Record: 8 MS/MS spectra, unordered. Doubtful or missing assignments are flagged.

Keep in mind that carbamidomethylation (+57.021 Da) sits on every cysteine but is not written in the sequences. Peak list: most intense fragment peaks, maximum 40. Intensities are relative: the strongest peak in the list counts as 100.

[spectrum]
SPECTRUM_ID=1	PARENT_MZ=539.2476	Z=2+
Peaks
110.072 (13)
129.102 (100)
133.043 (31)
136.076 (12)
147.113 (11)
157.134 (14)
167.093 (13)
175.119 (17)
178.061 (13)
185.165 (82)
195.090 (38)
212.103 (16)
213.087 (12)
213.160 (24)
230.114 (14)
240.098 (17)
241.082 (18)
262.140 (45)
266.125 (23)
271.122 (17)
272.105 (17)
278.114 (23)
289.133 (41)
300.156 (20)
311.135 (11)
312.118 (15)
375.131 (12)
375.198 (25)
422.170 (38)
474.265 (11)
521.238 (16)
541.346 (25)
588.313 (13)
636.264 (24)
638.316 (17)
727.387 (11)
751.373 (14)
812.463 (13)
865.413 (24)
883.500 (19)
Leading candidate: QEALDVCKD, 99%
Theoretical neutral mass: 1076.4808 Da | Mass error: -0.2 ppm | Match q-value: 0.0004 | Precursor neutral mass: 1076.481 Da
Labelled peaks:
* 133.043 = C(cam) immonium
* 230.114 = a2
* 240.098 = b2-H2O
* 241.082 = b2-NH3
* 262.140 = y2
* 300.156 = int. ALD
* 311.135 = b3-H2O
* 312.118 = b3-NH3
* 375.131 = int. DVC
* 422.170 = y3
* 521.238 = y4
* 636.264 = y5
* 638.316 = b6-H2O

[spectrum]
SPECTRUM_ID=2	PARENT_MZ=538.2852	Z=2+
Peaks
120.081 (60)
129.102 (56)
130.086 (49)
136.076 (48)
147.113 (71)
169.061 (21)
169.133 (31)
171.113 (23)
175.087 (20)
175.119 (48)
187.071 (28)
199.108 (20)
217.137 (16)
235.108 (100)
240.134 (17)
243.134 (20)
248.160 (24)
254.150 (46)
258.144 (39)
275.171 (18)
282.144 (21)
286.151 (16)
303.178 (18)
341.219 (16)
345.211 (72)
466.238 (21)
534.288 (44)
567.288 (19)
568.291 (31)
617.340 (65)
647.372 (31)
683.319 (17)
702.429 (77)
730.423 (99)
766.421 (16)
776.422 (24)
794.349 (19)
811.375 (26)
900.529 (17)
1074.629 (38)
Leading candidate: EGIELSTAQK, 99%
Theoretical neutral mass: 1074.5557 Da | Mass error: +0.1 ppm | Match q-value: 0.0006 | Precursor neutral mass: 1074.556 Da
Labelled peaks:
* 129.102 = y1-H2O
* 130.086 = y1-NH3
* 147.113 = y1
* 169.061 = b2-H2O
* 187.071 = b2
* 258.144 = y2-NH3
* 275.171 = y2
* 282.144 = b3-H2O
* 534.288 = y5
* 647.372 = y6
* 776.422 = y7

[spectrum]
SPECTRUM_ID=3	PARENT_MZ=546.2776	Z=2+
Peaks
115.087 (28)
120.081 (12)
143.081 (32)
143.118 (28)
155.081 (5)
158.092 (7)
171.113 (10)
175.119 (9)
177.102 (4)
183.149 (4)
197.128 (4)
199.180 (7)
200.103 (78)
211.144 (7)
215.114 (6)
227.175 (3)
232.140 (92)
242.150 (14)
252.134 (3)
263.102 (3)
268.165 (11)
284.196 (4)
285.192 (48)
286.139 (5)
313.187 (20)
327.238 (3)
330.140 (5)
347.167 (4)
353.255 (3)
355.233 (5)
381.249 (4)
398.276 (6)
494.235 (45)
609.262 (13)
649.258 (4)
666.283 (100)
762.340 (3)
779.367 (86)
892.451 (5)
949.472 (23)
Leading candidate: AAGLLGDFDGR, 99%
Theoretical neutral mass: 1090.5407 Da | Mass error: -0.1 ppm | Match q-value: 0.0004 | Precursor neutral mass: 1090.541 Da
Labelled peaks:
* 115.087 = a2
* 120.081 = F immonium
* 143.081 = b2
* 143.118 = int. GL-CO
* 158.092 = y1-NH3
* 171.113 = int. GL
* 175.119 = y1
* 199.180 = int. LL-CO
* 200.103 = b3
* 215.114 = y2-NH3
* 227.175 = int. LL
* 232.140 = y2
* 242.150 = int. AGL
* 263.102 = int. DF
* 284.196 = int. GLL
* 285.192 = a4
* 286.139 = int. LGD
* 313.187 = b4
* 330.140 = y3-NH3
* 347.167 = y3
* 355.233 = int. AGLL
* 494.235 = y4
* 609.262 = y5
* 649.258 = y6-NH3
* 666.283 = y6
* 762.340 = y7-NH3
* 779.367 = y7
* 892.451 = y8
* 949.472 = y9

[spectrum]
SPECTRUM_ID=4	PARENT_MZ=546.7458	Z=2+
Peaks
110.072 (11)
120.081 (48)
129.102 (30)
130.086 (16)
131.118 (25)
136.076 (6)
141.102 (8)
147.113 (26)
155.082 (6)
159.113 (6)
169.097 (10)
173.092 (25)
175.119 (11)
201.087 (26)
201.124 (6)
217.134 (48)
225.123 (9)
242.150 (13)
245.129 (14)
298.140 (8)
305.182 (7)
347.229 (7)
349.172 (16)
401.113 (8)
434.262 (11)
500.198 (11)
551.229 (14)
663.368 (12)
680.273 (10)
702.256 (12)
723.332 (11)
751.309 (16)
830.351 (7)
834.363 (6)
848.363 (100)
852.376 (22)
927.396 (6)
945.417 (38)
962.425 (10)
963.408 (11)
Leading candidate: FPPAESDSDK, 99%
Theoretical neutral mass: 1091.4771 Da | Mass error: -0.1 ppm | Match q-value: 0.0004 | Precursor neutral mass: 1091.477 Da
Labelled peaks:
* 120.081 = F immonium
* 129.102 = y1-H2O
* 130.086 = y1-NH3
* 141.102 = int. PA-CO
* 147.113 = y1
* 169.097 = int. PA
* 173.092 = int. AE-CO
* 201.087 = int. AE
* 217.134 = a2
* 245.129 = b2
* 298.140 = int. PAE
* 349.172 = y3
* 500.198 = int. PAESD
* 551.229 = y5
* 680.273 = y6
* 751.309 = y7
* 830.351 = y8-H2O
* 848.363 = y8
* 945.417 = y9

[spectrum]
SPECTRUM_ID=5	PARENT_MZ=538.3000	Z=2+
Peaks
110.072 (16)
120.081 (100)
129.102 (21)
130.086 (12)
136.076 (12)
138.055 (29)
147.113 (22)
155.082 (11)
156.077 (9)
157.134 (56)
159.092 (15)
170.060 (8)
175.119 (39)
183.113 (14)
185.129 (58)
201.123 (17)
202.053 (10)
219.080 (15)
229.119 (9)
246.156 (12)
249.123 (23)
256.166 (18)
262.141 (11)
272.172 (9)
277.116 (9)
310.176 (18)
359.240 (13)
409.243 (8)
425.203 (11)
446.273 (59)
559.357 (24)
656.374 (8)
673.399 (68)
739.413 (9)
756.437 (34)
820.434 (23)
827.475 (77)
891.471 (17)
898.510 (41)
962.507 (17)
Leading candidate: IAAM[+15.9949]NLSLAR, 99%
Theoretical neutral mass: 1074.5856 Da | Mass error: -0.1 ppm | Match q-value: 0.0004 | Precursor neutral mass: 1074.585 Da
Labelled peaks:
* 157.134 = a2
* 175.119 = y1
* 183.113 = int. LS-H2O
* 185.129 = b2
* 201.123 = int. LS
* 219.080 = int. AM[+15.9949]
* 246.156 = y2
* 256.166 = b3
* 359.240 = y3
* 446.273 = y4
* 559.357 = y5
* 656.374 = y6-NH3
* 673.399 = y6
* 756.437 = y7-CH4SO
* 820.434 = y7
* 827.475 = y8-CH4SO
* 891.471 = y8
* 898.510 = y9-CH4SO
* 962.507 = y9

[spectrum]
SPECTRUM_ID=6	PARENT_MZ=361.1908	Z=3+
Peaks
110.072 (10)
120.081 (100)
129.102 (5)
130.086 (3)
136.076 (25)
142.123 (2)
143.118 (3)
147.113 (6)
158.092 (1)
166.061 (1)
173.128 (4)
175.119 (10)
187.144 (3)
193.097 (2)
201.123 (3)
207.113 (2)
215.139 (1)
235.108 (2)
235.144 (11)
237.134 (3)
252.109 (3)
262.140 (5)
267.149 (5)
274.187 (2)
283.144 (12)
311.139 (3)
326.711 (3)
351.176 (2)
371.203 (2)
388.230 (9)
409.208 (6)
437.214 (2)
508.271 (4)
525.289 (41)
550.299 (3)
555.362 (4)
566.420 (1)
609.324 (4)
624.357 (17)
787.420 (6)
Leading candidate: FFYVHNVR, 99%
Theoretical neutral mass: 1080.5505 Da | Mass error: +0.1 ppm | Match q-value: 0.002 | Precursor neutral mass: 1080.551 Da
Labelled peaks:
* 110.072 = H immonium
* 120.081 = F immonium
* 136.076 = Y immonium
* 158.092 = y1-NH3
* 175.119 = y1
* 237.134 = int. VH
* 252.109 = int. HN
* 267.149 = a2
* 274.187 = y2
* 283.144 = int. FY-CO
* 311.139 = int. FY
* 351.176 = int. VHN
* 371.203 = y3-NH3
* 388.230 = y3
* 525.289 = y4
* 624.357 = y5
* 787.420 = y6

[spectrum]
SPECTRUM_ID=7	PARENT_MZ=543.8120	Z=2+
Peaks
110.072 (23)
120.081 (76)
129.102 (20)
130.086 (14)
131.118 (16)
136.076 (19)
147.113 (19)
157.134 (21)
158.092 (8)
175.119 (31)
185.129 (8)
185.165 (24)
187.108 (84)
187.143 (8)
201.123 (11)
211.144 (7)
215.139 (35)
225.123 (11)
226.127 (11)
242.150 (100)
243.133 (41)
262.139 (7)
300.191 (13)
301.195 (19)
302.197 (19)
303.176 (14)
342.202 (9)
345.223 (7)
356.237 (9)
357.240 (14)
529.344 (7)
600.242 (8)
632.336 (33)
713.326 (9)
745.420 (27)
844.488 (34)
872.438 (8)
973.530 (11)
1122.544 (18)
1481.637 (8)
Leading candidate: IEVISIEQR, 95%
Theoretical neutral mass: 1085.6081 Da | Mass error: +1.3 ppm | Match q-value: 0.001 | Precursor neutral mass: 1085.609 Da
Labelled peaks:
* 158.092 = y1-NH3
* 175.119 = y1
* 215.139 = a2
* 225.123 = b2-H2O
* 243.133 = b2
* 300.191 = int. VIS
* 303.176 = y2
* 342.202 = b3
* 632.336 = y5
* 745.420 = y6
* 844.488 = y7
* 973.530 = y8

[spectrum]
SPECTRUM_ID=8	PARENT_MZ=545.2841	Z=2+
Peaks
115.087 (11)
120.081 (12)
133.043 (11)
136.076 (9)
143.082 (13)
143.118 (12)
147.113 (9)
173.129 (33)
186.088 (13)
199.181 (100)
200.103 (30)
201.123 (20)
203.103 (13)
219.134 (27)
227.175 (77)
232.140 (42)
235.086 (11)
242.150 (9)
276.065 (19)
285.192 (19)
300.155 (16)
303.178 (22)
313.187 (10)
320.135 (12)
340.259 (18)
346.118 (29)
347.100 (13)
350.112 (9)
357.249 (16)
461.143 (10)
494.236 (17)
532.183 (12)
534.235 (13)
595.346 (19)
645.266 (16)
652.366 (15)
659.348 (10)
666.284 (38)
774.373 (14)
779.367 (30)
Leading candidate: IIIADCGQLS, 40%; alternatively other, 60%
Precursor neutral mass: 1088.554 Da
Labelled peaks:
* 133.043 = C(cam) immonium
* 199.181 = a2
* 201.123 = y2-H2O
* 219.134 = y2
* 227.175 = b2
* 300.155 = int. IAD
* 340.259 = b3
* 346.118 = int. CGQ
* 347.100 = int. ADC
* 461.143 = int. DCGQ

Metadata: Organisms in this study: Spodoptera frugiperda and Trichoplusia ni. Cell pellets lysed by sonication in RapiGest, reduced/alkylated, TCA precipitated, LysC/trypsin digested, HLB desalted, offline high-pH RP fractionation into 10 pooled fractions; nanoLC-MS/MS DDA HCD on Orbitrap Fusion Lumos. Recorded for this sample: strain: Sf21; material: cells; extract: tryptic peptides, high pH reversed-phase prefractionated; method: MaxQuant Andromeda peak list, HCD FTMS. Digestion: trypsin. Processing: isotope clusters collapsed and converted to charge 1; other peaks left as measured.